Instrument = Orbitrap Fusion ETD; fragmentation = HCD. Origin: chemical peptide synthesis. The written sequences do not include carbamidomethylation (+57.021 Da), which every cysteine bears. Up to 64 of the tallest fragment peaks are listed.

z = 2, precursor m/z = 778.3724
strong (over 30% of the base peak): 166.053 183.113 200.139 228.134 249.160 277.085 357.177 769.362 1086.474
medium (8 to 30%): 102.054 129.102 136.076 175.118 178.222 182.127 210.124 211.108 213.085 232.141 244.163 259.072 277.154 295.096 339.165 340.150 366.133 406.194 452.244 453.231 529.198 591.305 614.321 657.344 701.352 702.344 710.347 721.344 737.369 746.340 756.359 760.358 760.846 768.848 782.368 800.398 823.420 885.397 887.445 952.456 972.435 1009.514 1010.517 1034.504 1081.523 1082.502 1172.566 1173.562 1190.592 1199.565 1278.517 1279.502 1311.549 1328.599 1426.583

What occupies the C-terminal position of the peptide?
Methionine (M)

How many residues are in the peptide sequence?
The peptide has 13 residues.

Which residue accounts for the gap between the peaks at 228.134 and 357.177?
The separation is 129.043, consistent with glutamate (E) at residue mass 129.043.

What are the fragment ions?
precursor-H2O 2+ = 769.36; y1 = 166.05; a2 = 200.14; y2-H2O = 277.09; y9 = 1086.47; b2 = 228.13; b3 = 357.18; imm Y = 136.08; b3-NH3 = 340.15; y2 = 295.10; y3 = 366.13; y11 = 1328.60; y8 = 972.44; b3-H2O = 339.17; y4 = 529.20; y10 = 1199.57; b2-NH3 = 211.11; y6 = 756.36; b2-H2O = 210.12; b9-NH3 = 1010.52; b7-H2O = 782.37; imm E = 102.05; y7 = 885.40; b10 = 1190.59; b4-NH3 = 453.23; b4-H2O = 452.24

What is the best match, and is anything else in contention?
{"QVELNSEKVYAEM[+15.9949]": "99%"}